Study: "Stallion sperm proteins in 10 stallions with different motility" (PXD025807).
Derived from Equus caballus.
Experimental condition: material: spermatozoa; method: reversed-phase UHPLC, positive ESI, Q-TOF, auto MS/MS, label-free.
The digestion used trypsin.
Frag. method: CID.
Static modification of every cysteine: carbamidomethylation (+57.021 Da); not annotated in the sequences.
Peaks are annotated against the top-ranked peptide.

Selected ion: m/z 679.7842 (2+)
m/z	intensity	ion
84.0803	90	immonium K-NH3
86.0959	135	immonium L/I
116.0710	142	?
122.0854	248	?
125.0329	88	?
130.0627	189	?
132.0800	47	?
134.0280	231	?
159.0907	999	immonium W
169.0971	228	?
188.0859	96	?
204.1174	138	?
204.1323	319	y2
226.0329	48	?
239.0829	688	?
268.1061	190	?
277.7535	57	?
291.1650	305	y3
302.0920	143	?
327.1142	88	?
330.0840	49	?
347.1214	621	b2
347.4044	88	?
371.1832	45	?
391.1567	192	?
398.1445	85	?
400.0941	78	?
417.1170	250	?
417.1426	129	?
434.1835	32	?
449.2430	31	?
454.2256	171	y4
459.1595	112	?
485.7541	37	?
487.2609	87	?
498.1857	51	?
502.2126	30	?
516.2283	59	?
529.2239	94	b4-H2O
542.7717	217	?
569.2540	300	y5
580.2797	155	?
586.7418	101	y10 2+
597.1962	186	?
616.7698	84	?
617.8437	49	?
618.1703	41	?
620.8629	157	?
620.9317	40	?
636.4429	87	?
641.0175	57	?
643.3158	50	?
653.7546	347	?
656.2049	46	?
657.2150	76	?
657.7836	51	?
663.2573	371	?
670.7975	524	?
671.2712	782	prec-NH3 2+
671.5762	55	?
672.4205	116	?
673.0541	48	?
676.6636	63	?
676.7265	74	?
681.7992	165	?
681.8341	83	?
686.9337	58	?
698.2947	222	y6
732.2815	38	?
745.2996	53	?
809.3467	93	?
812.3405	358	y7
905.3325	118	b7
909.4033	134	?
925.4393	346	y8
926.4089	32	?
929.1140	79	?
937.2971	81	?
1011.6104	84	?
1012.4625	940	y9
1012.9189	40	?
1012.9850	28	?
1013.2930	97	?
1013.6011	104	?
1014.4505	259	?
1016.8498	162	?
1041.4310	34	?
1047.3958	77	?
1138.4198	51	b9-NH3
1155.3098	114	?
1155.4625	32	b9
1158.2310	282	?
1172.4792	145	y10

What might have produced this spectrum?
WCSLNEDYSGK
Assignment confidence: 99%

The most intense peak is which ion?
For m/z 159.0907, the assignment is immonium W: the immonium ion of tryptophan.

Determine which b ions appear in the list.
b2, b7 and b9.

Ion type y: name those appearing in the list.
y2, y3, y4, y5, y6, y7, y8, y9 and y10.

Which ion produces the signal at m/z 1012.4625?
The signal at m/z 1012.4625 corresponds to y9, namely the last 9 residues (SLNEDYSGK), charge 1+.